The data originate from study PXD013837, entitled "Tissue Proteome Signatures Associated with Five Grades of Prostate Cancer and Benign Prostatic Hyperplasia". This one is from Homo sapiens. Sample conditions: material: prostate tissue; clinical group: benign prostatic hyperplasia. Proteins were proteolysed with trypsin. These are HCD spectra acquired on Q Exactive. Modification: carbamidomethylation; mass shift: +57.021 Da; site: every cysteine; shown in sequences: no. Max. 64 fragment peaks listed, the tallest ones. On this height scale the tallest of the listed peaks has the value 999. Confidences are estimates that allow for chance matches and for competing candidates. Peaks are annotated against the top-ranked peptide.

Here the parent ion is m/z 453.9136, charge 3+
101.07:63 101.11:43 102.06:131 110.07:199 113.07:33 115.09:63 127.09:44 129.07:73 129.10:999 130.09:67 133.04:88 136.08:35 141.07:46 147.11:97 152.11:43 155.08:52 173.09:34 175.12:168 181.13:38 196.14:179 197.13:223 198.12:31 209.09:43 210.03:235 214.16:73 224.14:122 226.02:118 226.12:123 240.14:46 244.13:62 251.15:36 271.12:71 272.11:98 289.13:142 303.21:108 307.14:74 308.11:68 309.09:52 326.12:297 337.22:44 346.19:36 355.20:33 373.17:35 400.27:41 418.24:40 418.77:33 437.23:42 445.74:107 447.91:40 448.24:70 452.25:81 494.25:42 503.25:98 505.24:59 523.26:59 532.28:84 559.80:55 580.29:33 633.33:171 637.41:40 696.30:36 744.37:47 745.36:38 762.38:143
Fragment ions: a1 101.07, immonium K 101.11, immonium E 102.06, y1-H2O 129.10, y1-NH3 130.09, y1 147.11, y2²⁺ 152.11, a2 214.16, b2-H2O 224.14, y2 303.21, b3-H2O 337.22, b6-H2O²⁺ 355.20, int(DKE) 373.17, y3 418.24, y7²⁺ 445.74, precursor-H2O³⁺ 447.91, b4-H2O 452.25, y8-H2O²⁺ 494.25, y8²⁺ 503.25, y4 532.28, y9²⁺ 559.80, y5 633.33, y6-H2O 744.37, y6 762.38
Leading candidate: QLIDKETNDRK
Confidence: high
Modifications: none | Calculated mass: 1358.7154 Da | Precursor mass error: +2.6 ppm | Share of listed intensity explained: 46% | Bond coverage: 9 of 10 | Protein's organism: Homo sapiens | Neutral mass: 1358.719 Da | Order not shown by the fragments: Q1-L2